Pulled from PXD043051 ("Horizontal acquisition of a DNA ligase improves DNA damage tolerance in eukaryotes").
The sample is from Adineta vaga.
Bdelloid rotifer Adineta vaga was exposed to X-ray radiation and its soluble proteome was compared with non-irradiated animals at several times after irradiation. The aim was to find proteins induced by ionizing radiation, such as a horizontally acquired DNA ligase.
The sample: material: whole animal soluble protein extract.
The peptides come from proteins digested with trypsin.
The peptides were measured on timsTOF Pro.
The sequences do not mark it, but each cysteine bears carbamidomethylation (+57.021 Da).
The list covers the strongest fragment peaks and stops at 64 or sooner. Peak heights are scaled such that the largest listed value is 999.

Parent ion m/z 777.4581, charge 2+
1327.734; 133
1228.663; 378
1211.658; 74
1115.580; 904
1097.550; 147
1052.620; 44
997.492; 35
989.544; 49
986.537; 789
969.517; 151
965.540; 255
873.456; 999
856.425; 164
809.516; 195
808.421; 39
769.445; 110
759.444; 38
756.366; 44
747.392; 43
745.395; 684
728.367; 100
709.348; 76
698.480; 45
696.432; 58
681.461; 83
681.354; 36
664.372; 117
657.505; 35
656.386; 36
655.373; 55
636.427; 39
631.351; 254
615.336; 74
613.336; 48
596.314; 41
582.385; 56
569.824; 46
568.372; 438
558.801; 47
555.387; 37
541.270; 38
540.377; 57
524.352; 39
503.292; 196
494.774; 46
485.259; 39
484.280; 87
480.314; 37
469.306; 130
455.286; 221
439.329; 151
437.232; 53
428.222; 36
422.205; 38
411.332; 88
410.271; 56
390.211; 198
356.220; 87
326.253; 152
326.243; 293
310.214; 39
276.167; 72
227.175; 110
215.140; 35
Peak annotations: 276.167 is y2 +TR; 390.211 is y3 +N; 503.292 is y4 +I; 631.351 is y5 +Q; 745.395 is y6 +N; 873.456 is y7 +Q; 437.232 is y7²⁺; 986.537 is y8 +L; 1115.580 is y9 +E; 1228.663 is y10 +L; 1327.734 is y11 +V; 664.372 is y11²⁺; 227.175 is b2 +IL; 326.243 is b3 +V; 439.329 is b4 +L; 568.372 is b5 +E; 681.461 is b6 +L; 809.516 is b7 +Q; 613.336 is y5-H2O; 728.367 is y6-NH3; 856.425 is y7-NH3; 428.222 is y7-H2O²⁺; 969.517 is y8-NH3; 485.259 is y8-NH3²⁺; 655.373 is y11-H2O²⁺; 411.332 is a4; 540.377 is a5; 356.220 is internal LEL; 455.286 is internal LVLE; 484.280 is internal LELQ
Call: ILVLELQNQINTR
Confidence: firm, 99%
Other contenders: none
Molecular formula: C68H120N20O21
Precursor error: +5.1 ppm
Share of listed intensity explained: 77%
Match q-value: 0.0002
Measured neutral mass: 1552.902 Da